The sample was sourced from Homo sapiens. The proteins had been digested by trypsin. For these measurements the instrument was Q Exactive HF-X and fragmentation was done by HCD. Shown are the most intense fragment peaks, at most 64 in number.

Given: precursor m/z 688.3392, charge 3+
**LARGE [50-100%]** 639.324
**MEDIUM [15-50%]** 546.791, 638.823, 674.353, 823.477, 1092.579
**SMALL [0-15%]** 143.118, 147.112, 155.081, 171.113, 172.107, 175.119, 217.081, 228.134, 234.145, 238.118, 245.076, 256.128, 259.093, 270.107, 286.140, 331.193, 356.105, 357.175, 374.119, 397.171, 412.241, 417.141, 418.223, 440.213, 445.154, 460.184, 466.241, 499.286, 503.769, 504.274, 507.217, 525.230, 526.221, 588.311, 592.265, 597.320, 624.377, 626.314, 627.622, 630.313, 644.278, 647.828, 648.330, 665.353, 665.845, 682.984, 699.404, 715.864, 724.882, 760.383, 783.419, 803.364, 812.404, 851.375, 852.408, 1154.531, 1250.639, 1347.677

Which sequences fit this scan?
GLDEEATPGTPGDPARPPASK - 0.99

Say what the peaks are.
674.353: y14++
823.477: y8
546.791: y11++
1092.579: y11
256.128: TPG internal
143.118: a2
245.076: DE internal
724.882: y15++
525.230: PGTPGD internal
286.140: b3
171.113: b2
665.353: y14-H2O++
155.081: PG internal
499.286: y5
588.311: y12-H2O++
412.241: y8++
374.119: DEE internal
357.175: TPGT internal
270.107: PGD internal
147.112: y1
665.845: y14-NH3++
217.081: DE-CO internal
238.118: TPG-H2O internal
597.320: y12++
526.221: b5-H2O
259.093: EE internal
397.171: b4-H2O
715.864: y15-H2O++
1250.639: y13
234.145: y2
445.154: DEEA internal

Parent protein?
Cytoplasmic tRNA 2-thiolation protein 1 (CTU1, Q7Z7A3), residues 323 to 343.

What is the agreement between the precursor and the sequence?
Using the theoretical m/z of 688.3395, one obtains an error of -0.5 ppm.

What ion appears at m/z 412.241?
Ion: y8++. m/z: 412.241. Corresponds to the last 8 residues (PARPPASK), charge 2+.